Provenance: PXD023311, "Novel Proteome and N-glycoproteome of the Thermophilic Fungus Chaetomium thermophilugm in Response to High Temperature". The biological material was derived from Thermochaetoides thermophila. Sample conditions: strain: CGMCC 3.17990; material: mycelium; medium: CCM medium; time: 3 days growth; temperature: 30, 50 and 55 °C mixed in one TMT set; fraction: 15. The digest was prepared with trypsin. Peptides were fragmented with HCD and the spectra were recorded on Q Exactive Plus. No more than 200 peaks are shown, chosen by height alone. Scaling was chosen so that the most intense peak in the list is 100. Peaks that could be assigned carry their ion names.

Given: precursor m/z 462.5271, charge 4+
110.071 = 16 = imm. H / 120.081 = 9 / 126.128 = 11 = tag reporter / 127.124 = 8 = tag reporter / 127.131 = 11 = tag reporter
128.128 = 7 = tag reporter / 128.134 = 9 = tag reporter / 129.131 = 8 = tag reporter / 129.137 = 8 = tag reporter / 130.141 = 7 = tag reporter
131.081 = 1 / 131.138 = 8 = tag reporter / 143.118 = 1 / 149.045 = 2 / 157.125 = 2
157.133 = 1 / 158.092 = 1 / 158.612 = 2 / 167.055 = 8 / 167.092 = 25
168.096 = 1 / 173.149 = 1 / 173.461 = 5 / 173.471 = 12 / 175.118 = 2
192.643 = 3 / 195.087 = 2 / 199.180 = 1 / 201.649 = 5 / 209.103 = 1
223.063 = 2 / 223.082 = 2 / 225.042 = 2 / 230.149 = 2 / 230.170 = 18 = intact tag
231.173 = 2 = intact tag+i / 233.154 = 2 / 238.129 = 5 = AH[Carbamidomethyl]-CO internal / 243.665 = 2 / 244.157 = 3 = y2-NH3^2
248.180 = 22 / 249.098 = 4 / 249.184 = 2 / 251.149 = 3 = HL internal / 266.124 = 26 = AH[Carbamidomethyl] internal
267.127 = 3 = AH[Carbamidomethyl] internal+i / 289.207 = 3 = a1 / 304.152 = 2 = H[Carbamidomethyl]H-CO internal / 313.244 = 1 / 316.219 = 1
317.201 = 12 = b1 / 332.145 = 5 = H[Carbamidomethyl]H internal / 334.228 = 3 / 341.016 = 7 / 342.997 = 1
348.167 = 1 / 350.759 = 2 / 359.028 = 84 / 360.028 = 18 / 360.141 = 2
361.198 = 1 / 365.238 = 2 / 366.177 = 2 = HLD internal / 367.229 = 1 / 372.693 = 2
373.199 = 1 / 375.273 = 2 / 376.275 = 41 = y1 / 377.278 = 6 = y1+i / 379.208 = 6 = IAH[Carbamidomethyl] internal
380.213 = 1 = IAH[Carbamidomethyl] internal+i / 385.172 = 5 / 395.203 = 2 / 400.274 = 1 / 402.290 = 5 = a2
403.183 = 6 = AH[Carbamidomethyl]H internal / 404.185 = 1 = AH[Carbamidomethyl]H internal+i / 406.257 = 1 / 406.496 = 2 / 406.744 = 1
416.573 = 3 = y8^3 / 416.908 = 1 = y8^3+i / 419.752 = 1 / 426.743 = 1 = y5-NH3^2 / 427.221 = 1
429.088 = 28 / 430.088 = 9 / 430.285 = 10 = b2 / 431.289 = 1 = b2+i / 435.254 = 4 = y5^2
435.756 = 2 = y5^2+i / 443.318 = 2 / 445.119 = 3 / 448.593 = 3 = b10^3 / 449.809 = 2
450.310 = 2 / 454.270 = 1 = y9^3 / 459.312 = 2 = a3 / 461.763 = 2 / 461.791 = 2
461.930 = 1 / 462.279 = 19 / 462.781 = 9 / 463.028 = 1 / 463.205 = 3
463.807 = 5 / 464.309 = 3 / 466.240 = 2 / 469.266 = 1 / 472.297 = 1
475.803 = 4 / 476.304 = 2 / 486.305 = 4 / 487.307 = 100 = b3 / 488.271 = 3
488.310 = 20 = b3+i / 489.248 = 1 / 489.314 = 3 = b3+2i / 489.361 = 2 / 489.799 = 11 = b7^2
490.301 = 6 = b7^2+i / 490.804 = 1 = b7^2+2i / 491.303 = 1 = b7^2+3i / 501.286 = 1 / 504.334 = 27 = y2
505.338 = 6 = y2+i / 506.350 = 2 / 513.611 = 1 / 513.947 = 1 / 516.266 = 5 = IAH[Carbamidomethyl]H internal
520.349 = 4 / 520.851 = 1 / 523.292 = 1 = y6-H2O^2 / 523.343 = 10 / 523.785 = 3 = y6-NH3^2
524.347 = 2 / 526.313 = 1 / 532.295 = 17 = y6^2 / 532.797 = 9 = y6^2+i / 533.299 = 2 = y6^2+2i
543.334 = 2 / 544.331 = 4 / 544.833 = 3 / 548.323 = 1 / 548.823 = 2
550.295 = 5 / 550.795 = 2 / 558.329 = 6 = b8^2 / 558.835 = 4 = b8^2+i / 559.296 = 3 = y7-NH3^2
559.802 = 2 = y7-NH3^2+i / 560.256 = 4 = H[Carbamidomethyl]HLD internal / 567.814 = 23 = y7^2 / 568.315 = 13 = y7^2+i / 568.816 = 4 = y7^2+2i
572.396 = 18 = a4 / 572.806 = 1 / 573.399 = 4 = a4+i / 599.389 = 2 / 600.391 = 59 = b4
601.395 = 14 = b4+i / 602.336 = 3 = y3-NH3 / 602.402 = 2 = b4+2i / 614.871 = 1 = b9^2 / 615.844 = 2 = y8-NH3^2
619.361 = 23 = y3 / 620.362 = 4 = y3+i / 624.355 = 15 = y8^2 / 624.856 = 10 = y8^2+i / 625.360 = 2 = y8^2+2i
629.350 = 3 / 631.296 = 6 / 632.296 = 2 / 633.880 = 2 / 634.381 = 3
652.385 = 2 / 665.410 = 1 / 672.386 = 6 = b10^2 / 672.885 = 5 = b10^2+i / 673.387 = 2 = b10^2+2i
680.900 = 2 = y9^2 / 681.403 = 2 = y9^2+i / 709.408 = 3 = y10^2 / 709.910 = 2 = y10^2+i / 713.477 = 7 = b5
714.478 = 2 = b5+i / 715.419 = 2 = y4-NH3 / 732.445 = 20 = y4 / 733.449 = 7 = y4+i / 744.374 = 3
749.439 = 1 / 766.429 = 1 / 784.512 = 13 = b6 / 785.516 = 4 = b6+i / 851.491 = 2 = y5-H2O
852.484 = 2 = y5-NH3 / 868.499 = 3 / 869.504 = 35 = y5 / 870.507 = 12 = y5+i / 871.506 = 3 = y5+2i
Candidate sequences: {"[TMT6plex]-SIGLIAH[Carbamidomethyl]HLDQK[TMT6plex]": "90%"}
Modifications: a TMT 6/10/11-plex tag on the N-terminus, carbamidomethylation on H7 and a TMT 6/10/11-plex tag on K12
Chemical formula: C77[13C]8H141N21[15N]2O22
Monoisotopic mass: 1846.0831 Da
Error: -2.0 ppm
Matched intensity: 64%
Bonds covered: 11 of 11
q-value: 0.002
Protein: ATP citrate synthase (CTHT_0015950, G0S246)
Position in protein: 611-622
Organism: Chaetomium thermophilum
Neutral mass: 1846.079 Da